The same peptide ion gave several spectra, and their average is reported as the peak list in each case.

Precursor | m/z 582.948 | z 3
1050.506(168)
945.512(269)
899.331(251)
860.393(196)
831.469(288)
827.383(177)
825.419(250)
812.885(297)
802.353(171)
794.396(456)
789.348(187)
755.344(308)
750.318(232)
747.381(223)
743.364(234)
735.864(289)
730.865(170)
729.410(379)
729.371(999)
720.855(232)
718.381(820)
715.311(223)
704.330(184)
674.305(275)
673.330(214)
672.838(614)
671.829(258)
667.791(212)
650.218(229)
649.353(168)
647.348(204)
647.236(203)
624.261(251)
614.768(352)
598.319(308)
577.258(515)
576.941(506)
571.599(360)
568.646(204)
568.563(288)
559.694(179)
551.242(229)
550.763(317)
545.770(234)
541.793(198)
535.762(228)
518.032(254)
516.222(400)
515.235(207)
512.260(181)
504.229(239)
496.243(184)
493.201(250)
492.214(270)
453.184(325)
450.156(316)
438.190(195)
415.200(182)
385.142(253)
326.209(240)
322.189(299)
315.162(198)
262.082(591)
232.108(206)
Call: C(+57.02)ELFDHNLAQMIQK (0.99)
Mods: carbamidomethylation on C1
Theoretical neutral mass: 1745.8229 Da
Matched intensity: 38%
Bond coverage: 8 of 13
Order not fixed by the main ion series: C1-E2, F4-D5, M11-K14
Assignments: 647.35 = y5; 718.38 = y6 +A; 831.47 = y7 +L; 945.51 = y8 +N; 541.79 = y9^2+ +H; 672.84 = y11^2+ +FD; 729.37 = y12^2+ +L; 515.24 = b8^2+; 614.77 = b10^2+ +AQ; 720.86 = y12-NH3^2+; 385.14 = b3-H2O; 647.24 = b5-H2O; 899.33 = b7-NH3; 450.16 = b7-NH3^2+; 262.08 = a2; 576.94 = parent-H2O^3+; 577.26 = parent-NH3^3+; 673.33 = y11^2+ isotope

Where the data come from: organism=Zea mays. Fragmentation type: CID.